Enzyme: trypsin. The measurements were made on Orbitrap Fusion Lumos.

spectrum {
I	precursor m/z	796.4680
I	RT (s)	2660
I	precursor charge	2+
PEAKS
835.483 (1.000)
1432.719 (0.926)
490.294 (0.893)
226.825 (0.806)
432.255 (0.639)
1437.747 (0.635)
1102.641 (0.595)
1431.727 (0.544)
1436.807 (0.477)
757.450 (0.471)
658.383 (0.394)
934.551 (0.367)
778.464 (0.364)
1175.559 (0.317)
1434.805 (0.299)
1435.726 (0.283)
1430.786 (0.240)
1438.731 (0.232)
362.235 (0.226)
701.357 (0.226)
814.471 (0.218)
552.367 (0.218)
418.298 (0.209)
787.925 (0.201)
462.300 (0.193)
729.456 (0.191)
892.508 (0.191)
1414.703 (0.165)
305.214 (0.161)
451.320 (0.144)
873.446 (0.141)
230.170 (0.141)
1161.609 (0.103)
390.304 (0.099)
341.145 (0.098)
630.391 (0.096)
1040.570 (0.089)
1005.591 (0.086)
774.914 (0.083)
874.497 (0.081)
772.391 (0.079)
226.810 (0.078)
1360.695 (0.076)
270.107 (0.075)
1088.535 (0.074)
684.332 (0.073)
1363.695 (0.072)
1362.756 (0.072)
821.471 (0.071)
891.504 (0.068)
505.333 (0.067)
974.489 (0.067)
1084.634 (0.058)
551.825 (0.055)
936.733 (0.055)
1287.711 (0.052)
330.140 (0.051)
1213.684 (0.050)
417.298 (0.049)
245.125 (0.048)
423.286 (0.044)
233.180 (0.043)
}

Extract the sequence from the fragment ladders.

Precursor neutral mass is 1590.921 Da (m/z 796.4680, charge state 2+).

y fragments, read from the C-terminus, starting with one water and one proton (19.018):
y1 451.320: +432.302 = K(+304.21)
y2 552.367: +101.047 = T
y4 778.464: +226.097 = possibly E + P (order not shown)
y5 835.483: +57.019 = G
y6 934.551: +99.068 = V
y7 1005.591: +71.040 = A
y8 1102.641: +97.050 = P
Between the last y ion and the whole peptide (MH+): 489.29 = possibly A + N, or G + Q, after taking off the terminal +304.21 (order not shown)

b ladder, read from the N-terminal end, beginning with a proton (1.007):
b1 362.235: +361.228 = G with the terminal +304.21
b2 490.294: +128.059 = Q
b4 658.383: +168.089 = possibly A + P (order not shown)
b5 757.450: +99.067 = V
b6 814.471: +57.021 = G
b8 1040.570: +226.099 = possibly E + P (order not shown)
Gap between the last b ion and the whole peptide (MH+, less water): 533.35 = possibly K(+304.21) + T (order not shown)

The steps fix [TMTpro]-GQPAVG[226.099 Da]TK[TMTpro], where a mass stands for residues that they leave open.

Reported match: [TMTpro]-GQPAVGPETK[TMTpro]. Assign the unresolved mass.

226.099 = PE (calculated 226.095)
The peptide's calculated mass is 1590.923 Da.

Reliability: very high
Marked peaks:
451.320	y1
552.367	y2
778.464	y4
835.483	y5
934.551	y6
1005.591	y7
1102.641	y8
551.825	y8^2
362.235	b1
490.294	b2
658.383	b4
757.450	b5
814.471	b6
1040.570	b8
1084.634	y8-H2O
1213.684	y9-NH3
462.300	a2
630.391	a4
729.456	a5
305.214	cleaved tag
Looks chimeric with: [TMTpro]-LSNTTAPGDAVSR (2+), giving y4 432.255, b2 505.333, y7 701.357, y8 772.391, b5 821.471, y9 873.446, b6 892.508, y10 974.489, y11 1088.535, b9 1161.609, y12 1175.559